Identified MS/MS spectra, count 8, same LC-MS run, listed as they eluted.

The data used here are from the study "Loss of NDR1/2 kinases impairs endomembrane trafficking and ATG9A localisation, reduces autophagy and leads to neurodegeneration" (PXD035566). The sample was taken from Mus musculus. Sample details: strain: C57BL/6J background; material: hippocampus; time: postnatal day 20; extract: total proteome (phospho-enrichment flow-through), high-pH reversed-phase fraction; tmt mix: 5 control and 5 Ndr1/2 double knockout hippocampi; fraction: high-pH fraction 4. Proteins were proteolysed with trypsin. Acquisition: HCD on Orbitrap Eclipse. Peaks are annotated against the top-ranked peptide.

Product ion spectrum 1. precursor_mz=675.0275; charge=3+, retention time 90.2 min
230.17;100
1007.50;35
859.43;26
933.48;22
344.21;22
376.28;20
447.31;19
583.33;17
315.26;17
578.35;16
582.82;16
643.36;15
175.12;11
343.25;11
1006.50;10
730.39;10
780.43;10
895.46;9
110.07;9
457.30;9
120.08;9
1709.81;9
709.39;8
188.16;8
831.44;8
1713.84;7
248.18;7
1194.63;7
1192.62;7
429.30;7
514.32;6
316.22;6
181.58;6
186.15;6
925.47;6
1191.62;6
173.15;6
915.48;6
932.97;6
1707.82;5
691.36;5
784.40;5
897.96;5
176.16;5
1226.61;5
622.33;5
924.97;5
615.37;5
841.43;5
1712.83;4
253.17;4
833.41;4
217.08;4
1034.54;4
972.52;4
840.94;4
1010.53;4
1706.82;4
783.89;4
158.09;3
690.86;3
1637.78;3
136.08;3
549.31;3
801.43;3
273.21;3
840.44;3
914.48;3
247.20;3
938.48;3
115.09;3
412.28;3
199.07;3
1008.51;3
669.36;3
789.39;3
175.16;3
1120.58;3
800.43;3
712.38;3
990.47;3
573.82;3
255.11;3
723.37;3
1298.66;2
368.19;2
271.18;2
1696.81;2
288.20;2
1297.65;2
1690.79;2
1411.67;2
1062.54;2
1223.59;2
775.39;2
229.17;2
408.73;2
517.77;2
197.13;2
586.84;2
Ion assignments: 376.28 = y1; 447.31 = y2; 578.35 = y3; 709.39 = y4; 780.43 = y5; 895.46 = y6; 582.82 = y8²⁺; 690.86 = y10²⁺; 783.89 = y12²⁺; 840.44 = y13²⁺; 344.21 = b1; 457.30 = b2; 514.32 = b3; 643.36 = b4; 730.39 = b5; 859.43 = b6; 972.52 = b7; 622.33 = b9²⁺; 723.37 = b11²⁺; 1034.54 = y7-NH3; 517.77 = y7-NH3²⁺; 573.82 = y8-H2O²⁺; 712.38 = b5-H2O; 841.43 = b6-H2O; 1226.61 = b9-NH3; 1297.65 = b10-NH3; 316.22 = a1; 429.30 = a2; 615.37 = a4; 831.44 = a6; 669.36 = prec-NH3³⁺; 230.17 = intact tag; 583.33 = y8²⁺ isotope; 691.36 = y10²⁺ isotope; 784.40 = y12²⁺ isotope; 840.94 = y13²⁺ isotope; 1298.66 = b10-NH3 isotope
Interpretation: [TMT6plex]-NLGESEIRDAMMAK[TMT6plex]
Probability correct: 99%
Observed mass: 2022.061 Da

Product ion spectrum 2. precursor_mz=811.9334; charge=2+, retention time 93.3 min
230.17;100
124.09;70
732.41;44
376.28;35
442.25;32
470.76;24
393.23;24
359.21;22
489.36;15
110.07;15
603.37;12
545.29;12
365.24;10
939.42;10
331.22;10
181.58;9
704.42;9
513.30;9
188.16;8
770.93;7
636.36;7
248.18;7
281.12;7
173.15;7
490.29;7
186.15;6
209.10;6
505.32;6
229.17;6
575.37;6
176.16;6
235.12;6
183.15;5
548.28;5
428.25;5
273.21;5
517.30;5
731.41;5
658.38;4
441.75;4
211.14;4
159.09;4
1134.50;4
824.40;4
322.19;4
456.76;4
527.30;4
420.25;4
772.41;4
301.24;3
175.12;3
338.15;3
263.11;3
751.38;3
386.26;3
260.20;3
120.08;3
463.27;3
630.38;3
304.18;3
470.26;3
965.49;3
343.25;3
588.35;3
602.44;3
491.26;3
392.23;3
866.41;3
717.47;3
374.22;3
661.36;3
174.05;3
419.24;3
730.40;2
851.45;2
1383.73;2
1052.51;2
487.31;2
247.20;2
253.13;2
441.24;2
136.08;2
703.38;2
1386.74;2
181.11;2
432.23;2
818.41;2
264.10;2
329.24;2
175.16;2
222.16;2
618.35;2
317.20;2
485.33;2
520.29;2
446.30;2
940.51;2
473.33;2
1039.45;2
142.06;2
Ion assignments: 376.28 = y1; 489.36 = y2; 851.45 = y5; 965.49 = y6; 359.21 = b1; 545.29 = b2; 658.38 = b3; 772.41 = b4; 1134.50 = b7; 331.22 = a1; 517.30 = a2; 630.38 = a3; 159.09 = W immonium; 230.17 = intact tag
Interpretation: [TMT6plex]-EWLNSC[Carbamidomethyl]DLK[TMT6plex]
Probability correct: 99%
Observed mass: 1621.852 Da

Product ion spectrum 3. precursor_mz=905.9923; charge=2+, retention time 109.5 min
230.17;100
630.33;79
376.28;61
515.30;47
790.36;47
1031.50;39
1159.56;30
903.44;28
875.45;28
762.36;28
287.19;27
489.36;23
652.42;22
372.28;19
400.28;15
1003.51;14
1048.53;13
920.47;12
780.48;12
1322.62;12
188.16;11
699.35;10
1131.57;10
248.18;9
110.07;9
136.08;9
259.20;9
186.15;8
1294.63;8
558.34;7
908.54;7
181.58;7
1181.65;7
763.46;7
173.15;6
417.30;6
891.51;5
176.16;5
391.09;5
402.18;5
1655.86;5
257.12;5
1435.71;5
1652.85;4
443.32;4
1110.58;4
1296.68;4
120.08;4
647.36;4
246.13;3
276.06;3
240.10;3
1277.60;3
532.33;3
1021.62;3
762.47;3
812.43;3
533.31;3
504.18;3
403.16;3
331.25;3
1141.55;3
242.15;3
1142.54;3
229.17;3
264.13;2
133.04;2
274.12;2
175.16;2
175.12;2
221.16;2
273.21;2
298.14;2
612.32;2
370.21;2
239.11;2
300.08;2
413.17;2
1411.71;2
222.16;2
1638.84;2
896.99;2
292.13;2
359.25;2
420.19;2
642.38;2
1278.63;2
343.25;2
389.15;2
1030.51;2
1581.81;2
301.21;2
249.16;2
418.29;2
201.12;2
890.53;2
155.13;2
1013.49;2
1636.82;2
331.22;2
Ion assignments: 376.28 = y1; 489.36 = y2; 652.42 = y3; 780.48 = y4; 908.54 = y5; 1021.62 = y6; 1181.65 = y7; 1296.68 = y8; 1411.71 = y9; 287.19 = b1; 400.28 = b2; 515.30 = b3; 630.33 = b4; 790.36 = b5; 903.44 = b6; 1031.50 = b7; 1159.56 = b8; 1322.62 = b9; 1435.71 = b10; 359.25 = y1-NH3; 762.47 = y4-H2O; 763.46 = y4-NH3; 891.51 = y5-NH3; 612.32 = b4-H2O; 1013.49 = b7-H2O; 1141.55 = b8-H2O; 1142.54 = b8-NH3; 259.20 = a1; 372.28 = a2; 762.36 = a5; 875.45 = a6; 1003.51 = a7; 1131.57 = a8; 1294.63 = a9; 896.99 = prec-H2O²⁺; 242.15 = internal-LQ; 246.13 = internal-C[Carbamidomethyl]L-CO; 257.12 = internal-QQ; 264.13 = internal-QY-CO; 274.12 = internal-C[Carbamidomethyl]L; 276.06 = internal-DC[Carbamidomethyl]; 292.13 = internal-QY; 370.21 = internal-LQQ; 389.15 = internal-DC[Carbamidomethyl]L; 391.09 = internal-DDC[Carbamidomethyl]; 402.18 = internal-C[Carbamidomethyl]LQ; 420.19 = internal-QQY; 504.18 = internal-LDDC[Carbamidomethyl]; 133.04 = C(cam) immonium; 136.08 = Y immonium; 230.17 = intact tag
Interpretation: [TMT6plex]-GLDDC[Carbamidomethyl]LQQYIK[TMT6plex]
Probability correct: 99%
Observed mass: 1809.970 Da

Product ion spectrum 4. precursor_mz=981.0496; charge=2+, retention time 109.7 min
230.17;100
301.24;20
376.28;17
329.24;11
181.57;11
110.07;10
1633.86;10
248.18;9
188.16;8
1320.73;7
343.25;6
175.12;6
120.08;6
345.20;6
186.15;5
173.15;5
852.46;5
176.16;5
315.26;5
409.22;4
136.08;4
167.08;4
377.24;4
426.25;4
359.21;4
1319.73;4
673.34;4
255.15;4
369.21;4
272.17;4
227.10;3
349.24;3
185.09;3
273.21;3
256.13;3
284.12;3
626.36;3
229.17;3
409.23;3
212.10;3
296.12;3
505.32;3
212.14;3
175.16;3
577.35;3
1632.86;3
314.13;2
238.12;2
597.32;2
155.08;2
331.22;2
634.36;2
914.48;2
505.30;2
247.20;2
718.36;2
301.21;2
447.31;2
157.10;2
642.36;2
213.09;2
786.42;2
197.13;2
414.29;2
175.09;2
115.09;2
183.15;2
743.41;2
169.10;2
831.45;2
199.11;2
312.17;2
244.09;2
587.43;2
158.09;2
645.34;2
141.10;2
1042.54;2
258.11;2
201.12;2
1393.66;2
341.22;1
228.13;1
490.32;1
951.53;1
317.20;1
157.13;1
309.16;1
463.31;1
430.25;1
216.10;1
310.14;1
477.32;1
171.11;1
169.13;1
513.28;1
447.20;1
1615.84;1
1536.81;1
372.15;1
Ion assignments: 175.12 = y1; 272.17 = y2; 426.25 = y4; 513.28 = y5; 626.36 = y6; 852.46 = y8; 951.53 = y9; 1319.73 = y13; 1632.86 = y16; 329.24 = b1; 642.36 = b4; 158.09 = y1-NH3; 255.15 = y2-NH3; 312.17 = y3-NH3; 409.22 = y4-NH3; 1615.84 = y16-NH3; 301.24 = a1; 230.17 = intact tag
Interpretation: [TMT6plex]-VPSEPSALVPELSPGPR
Probability correct: 99%
Observed mass: 1960.085 Da

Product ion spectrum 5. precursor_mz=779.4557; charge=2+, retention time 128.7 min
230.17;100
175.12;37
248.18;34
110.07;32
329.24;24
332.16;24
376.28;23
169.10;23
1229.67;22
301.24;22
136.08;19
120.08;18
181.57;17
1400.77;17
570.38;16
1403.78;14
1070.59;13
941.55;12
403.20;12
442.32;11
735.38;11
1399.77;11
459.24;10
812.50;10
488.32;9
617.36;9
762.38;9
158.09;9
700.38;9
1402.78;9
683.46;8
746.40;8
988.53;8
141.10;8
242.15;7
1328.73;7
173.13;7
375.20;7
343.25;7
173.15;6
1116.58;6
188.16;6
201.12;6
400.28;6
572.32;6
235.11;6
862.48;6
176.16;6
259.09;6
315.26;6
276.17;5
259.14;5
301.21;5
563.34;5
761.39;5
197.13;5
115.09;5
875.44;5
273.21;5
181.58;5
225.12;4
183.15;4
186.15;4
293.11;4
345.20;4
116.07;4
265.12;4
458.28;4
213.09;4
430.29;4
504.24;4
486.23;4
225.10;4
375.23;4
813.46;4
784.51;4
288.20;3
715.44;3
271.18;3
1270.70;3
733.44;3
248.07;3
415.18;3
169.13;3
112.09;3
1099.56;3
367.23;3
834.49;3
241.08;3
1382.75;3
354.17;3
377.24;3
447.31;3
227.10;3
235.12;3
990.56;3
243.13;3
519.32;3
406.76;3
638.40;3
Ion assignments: 175.12 = y1; 288.20 = y2; 375.23 = y3; 488.32 = y4; 617.36 = y5; 746.40 = y6; 875.44 = y7; 988.53 = y8; 1116.58 = y9; 1229.67 = y10; 329.24 = b1; 442.32 = b2; 570.38 = b3; 683.46 = b4; 812.50 = b5; 941.55 = b6; 1070.59 = b7; 1270.70 = b9; 158.09 = y1-NH3; 271.18 = y2-NH3; 1099.56 = y9-NH3; 301.24 = a1; 784.51 = a5; 112.09 = R-NH3 immonium; 230.17 = intact tag
Interpretation: [TMT6plex]-VLQLEEELSLR
Probability correct: 99%
Observed mass: 1556.897 Da

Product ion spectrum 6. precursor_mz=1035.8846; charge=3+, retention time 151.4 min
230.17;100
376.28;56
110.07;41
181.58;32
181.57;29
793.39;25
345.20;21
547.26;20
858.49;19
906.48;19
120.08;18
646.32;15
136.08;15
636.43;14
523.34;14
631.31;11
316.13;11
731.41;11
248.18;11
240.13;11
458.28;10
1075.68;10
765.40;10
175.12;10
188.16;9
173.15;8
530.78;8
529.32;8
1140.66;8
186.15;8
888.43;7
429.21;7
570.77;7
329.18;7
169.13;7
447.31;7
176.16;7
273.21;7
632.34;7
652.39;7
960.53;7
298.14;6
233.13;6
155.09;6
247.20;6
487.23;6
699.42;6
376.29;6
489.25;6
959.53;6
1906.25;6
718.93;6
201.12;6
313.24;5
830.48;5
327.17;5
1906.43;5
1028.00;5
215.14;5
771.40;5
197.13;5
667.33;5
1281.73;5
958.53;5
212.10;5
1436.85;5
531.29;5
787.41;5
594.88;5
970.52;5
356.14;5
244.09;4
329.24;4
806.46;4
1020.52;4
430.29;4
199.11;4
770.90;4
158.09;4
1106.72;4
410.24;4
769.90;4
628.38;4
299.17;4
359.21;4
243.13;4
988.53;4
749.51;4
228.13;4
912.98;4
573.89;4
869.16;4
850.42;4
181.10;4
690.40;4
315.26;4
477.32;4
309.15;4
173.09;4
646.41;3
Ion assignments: 376.28 = y1; 477.32 = y2; 1075.68 = y7; 594.88 = y8²⁺; 652.39 = y9²⁺; 959.53 = y14²⁺; 345.20 = b1; 458.28 = b2; 529.32 = b3; 699.42 = b5; 958.53 = b7; 430.29 = a2; 230.17 = intact tag
Interpretation: [TMT6plex]-DIALGMQTEIEEQDDILDRLTTK[TMT6plex]
Probability correct: 99%
Observed mass: 3104.632 Da

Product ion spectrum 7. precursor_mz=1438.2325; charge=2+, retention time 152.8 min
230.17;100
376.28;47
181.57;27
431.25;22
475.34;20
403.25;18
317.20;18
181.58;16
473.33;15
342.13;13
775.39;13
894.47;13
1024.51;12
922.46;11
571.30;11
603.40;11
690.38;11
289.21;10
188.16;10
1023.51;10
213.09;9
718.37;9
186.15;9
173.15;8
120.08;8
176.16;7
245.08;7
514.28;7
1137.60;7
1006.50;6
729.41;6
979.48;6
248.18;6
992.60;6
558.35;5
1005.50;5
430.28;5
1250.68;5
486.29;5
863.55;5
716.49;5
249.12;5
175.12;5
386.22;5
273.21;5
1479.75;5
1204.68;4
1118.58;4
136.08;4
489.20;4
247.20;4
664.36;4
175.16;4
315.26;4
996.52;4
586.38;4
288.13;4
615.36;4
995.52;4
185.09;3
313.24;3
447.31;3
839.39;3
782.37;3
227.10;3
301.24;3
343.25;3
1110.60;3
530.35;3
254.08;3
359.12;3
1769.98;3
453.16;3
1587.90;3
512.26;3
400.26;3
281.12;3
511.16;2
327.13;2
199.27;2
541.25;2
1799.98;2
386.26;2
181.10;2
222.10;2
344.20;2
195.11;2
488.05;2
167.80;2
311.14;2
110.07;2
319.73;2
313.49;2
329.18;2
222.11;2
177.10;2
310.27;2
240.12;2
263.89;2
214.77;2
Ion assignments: 376.28 = y1; 475.34 = y2; 603.40 = y3; 716.49 = y4; 863.55 = y5; 992.60 = y6; 1204.68 = y8; 317.20 = b1; 431.25 = b2; 782.37 = b5; 839.39 = b6; 586.38 = y3-NH3; 514.28 = b3-CH4SO; 571.30 = b4-CH4SO; 718.37 = b5-CH4SO; 775.39 = b6-CH4SO; 922.46 = b7-CH4SO; 1023.51 = b8-CH4SO; 289.21 = a1; 403.25 = a2; 342.13 = internal-DEP; 359.12 = internal-GGDE; 489.20 = internal-PDEF; 120.08 = F immonium; 230.17 = intact tag; 1024.51 = b8-CH4SO isotope
Interpretation: [TMT6plex]-SNM[Oxidation]GFGFTIIGGDEPDEFLQVK[TMT6plex]
Probability correct: 99%
Observed mass: 2874.450 Da

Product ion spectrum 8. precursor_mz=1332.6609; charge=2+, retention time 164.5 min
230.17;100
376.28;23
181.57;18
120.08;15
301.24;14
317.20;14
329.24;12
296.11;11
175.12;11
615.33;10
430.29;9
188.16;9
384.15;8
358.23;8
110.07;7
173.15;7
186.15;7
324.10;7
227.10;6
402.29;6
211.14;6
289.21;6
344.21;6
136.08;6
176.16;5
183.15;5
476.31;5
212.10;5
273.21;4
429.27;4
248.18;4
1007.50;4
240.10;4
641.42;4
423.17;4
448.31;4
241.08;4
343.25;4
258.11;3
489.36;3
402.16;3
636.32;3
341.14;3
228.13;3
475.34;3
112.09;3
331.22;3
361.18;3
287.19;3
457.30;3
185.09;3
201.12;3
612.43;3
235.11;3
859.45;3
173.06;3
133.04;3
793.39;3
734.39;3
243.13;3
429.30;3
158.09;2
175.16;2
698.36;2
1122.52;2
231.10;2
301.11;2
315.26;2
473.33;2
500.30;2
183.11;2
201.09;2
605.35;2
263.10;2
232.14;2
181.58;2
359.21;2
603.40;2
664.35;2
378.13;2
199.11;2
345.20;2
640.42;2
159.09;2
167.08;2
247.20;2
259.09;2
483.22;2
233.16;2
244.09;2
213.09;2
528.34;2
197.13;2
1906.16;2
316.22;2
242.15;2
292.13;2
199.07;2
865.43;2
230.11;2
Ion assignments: 175.12 = y1; 859.45 = y7; 329.24 = b1; 476.31 = b2; 605.35 = b3; 734.39 = b4; 865.43 = b5; 158.09 = y1-NH3; 301.24 = a1; 448.31 = a2; 112.09 = R-NH3 immonium; 120.08 = F immonium; 159.09 = W immonium; 230.17 = intact tag
Interpretation: [TMT6plex]-VFEEMNVDLQEELPSLWNSR
Probability correct: 90%
Observed mass: 2663.307 Da